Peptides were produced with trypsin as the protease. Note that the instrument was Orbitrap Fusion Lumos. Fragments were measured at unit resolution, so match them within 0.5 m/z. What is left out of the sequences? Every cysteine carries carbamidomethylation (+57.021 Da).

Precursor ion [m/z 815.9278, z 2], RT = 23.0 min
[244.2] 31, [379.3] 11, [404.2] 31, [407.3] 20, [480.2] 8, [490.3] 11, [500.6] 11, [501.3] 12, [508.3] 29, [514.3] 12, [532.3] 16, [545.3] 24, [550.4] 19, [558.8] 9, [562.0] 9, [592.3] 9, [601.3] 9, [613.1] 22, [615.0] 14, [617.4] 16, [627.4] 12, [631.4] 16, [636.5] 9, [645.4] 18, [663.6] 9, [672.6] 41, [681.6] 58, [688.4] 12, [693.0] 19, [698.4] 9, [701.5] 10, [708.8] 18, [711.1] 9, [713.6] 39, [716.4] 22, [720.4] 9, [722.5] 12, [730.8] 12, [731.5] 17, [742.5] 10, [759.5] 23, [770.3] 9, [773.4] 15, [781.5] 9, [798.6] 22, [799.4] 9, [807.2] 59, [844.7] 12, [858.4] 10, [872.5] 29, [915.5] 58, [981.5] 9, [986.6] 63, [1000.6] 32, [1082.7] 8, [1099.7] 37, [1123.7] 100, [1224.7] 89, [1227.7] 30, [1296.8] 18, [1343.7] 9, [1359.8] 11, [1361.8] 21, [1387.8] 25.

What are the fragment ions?
y2+	244.2
a4+	379.3
y3+	404.2
b4+	407.3
b5-H2O+	490.3
b5+	508.3
y4-H2O+	514.3
y4+	532.3
y11++	613.1
a6+	617.4
b6-H2O+	627.4
y5+	631.4
b6+	645.4
y12-H2O++	672.6
y12++	681.6
a7+	688.4
b7-H2O+	698.4
b7+	716.4
y6+	759.5
b8+	773.4
precursor-H2O++	807.2
y7+	858.4
b9+	872.5
y8+	915.5
y9+	986.6
b10+	1000.6
b11-NH3+	1082.7
b11+	1099.7
y10+	1123.7
y11+	1224.7
b12+	1227.7
y12-H2O+	1343.7
a13+	1359.8
y12+	1361.8
b13+	1387.8

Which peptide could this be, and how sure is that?
GIVHTHAGVQVQCPK
Chance of being right: 0.99